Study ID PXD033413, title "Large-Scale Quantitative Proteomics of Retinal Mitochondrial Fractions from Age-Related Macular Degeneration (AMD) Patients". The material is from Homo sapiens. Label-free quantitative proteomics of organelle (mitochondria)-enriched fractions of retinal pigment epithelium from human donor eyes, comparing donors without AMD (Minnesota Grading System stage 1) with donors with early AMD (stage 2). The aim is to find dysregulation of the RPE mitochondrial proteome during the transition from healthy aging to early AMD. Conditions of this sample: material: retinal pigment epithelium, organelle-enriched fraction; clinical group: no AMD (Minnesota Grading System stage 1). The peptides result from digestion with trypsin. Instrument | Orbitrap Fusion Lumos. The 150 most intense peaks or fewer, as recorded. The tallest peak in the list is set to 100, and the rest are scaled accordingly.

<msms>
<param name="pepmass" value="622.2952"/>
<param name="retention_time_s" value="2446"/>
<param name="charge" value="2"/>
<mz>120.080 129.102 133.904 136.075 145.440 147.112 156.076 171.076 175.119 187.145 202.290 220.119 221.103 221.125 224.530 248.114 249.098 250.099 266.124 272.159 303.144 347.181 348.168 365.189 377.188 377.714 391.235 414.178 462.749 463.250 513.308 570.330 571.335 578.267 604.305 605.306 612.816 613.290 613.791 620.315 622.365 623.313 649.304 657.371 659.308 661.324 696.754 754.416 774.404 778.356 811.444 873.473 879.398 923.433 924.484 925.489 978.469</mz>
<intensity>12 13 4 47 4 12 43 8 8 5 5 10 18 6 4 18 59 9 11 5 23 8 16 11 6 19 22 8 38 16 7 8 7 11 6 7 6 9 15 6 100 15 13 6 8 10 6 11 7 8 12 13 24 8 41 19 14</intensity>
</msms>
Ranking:
1. QHVTEAFQFH (confidence 0.99)
Monoisotopic mass: 1242.5782 Da; Intensity explained: 37%; Bonds covered: 7 of 9; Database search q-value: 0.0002; Source protein: D-3-phosphoglycerate dehydrogenase (PHGDH, O43175); Position in protein: 523-532; Organism: Homo sapiens; Termini: one end was not made by the enzyme; Order not shown by the fragments: Q1-H2, F7-Q8
Ions assigned: 156.076 -> y1 +H, 303.144 -> y2 +F, 578.267 -> y4 +FQ, 649.304 -> y5 +A, 778.356 -> y6 +E, 879.398 -> y7 +T, 978.469 -> y8 +V, 266.124 -> b2 +QH, 365.189 -> b3 +V, 414.178 -> y3-NH3, 248.114 -> b2-H2O, 249.098 -> b2-NH3, 347.181 -> b3-H2O, 348.168 -> b3-NH3, 923.433 -> b8-H2O, 613.290 -> precursor-H2O^2, 613.791 -> precursor-NH3^2, 120.080 -> imm(F), 250.099 -> b2-NH3 13C